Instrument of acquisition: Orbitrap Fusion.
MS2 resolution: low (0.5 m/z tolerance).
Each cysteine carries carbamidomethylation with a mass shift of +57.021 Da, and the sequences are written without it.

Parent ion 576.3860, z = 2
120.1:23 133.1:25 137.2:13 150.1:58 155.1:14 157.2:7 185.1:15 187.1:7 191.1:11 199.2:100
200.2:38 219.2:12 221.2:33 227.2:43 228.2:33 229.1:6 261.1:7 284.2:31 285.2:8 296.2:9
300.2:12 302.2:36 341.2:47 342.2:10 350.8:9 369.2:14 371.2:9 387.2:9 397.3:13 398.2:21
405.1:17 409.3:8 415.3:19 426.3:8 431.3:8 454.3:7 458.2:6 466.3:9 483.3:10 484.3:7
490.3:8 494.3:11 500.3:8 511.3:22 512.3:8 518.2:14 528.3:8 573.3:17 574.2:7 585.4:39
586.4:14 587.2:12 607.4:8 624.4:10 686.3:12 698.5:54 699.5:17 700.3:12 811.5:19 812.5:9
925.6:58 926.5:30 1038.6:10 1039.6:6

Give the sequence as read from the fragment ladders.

The precursor at m/z 576.3860 with charge 2+ has a neutral mass of 1150.757 Da.

y ladder (C-terminus first), start = water + proton (19.018):
y ion 155.1: +136.1 = residues not identified by this step
y ion 302.2: +147.1 = F
y ion 415.3: +113.1 = L/I
y ion 528.3: +113.0 = L/I
y ion 585.4: +57.1 = G
y ion 698.5: +113.1 = L/I
y ion 811.5: +113.0 = L/I
y ion 925.6: +114.1 = N
y ion 1038.6: +113.0 = L/I
Step from the final y ion to the whole peptide (MH+): 113.2 = L/I

b ladder from the N-terminus, baseline proton = 1.007:
b2 227.2: +226.2 = a gap that fits E + P, or L/I + L/I (order open)
b3 341.2: +114.0 = N
b4 454.3: +113.1 = L/I
b6 624.4: +170.1 = a gap that fits A + V, or G + L/I (order open)

From these steps alone: LLNLLGLLF[136.1]. Each L may be isoleucine.

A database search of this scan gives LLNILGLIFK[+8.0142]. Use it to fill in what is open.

The gap of 136.1 is K[+8.0142], calculated 136.109.
The peptide's calculated mass is 1150.757 Da.

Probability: 99%
Assignments:
| m/z | ion |
|---|---|
| 155.1 | y1 |
| 302.2 | y2 |
| 415.3 | y3 |
| 528.3 | y4 |
| 585.4 | y5 |
| 698.5 | y6 |
| 811.5 | y7 |
| 925.6 | y8 |
| 1038.6 | y9 |
| 227.2 | b2 |
| 341.2 | b3 |
| 454.3 | b4 |
| 624.4 | b6 |
| 137.2 | y1-H2O |
| 284.2 | y2-H2O |
| 397.3 | y3-H2O |
| 511.3 | y4-NH3 |
| 607.4 | b6-NH3 |
| 199.2 | a2 |
| 426.3 | a4 |
| 120.1 | immonium F |
| 512.3 | y4-NH3 isotope |
| 586.4 | y5 isotope |
| 699.5 | y6 isotope |
| 812.5 | y7 isotope |
| 926.5 | y8 isotope |
| 1039.6 | y9 isotope |